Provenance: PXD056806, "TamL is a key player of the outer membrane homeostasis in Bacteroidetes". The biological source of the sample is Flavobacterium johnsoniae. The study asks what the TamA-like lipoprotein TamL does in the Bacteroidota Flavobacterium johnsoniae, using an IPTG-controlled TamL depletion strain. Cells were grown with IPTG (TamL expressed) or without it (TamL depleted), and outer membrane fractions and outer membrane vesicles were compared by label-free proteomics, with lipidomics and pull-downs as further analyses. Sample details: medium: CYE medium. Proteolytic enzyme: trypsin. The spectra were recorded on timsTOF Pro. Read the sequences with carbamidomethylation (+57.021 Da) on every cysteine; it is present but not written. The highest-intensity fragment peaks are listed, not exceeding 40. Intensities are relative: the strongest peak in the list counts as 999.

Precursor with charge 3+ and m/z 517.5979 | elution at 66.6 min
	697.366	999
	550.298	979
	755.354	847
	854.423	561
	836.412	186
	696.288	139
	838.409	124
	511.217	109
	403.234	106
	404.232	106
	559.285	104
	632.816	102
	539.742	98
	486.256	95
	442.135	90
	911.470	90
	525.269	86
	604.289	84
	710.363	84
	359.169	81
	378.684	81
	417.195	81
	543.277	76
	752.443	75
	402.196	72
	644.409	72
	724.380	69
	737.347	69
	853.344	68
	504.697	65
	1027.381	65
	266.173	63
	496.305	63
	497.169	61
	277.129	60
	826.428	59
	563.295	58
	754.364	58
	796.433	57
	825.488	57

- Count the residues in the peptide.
  13 residues in total.

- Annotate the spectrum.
  403.234: y3
486.256: b4
525.269: b5-18
543.277: b5
550.298: y4
697.366: y5
737.347: b7-18
755.354: b7
796.433: y6
826.428: a8
836.412: b8-18
854.423: b8
911.470: y7

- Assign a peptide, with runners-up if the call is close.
  KIEDGPDVFFIDR
Conf.: confident

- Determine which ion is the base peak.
  At m/z 697.366: y5, corresponding to the last 5 residues (FFIDR), charge 1+.

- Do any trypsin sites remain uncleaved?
  1 missed, following K1.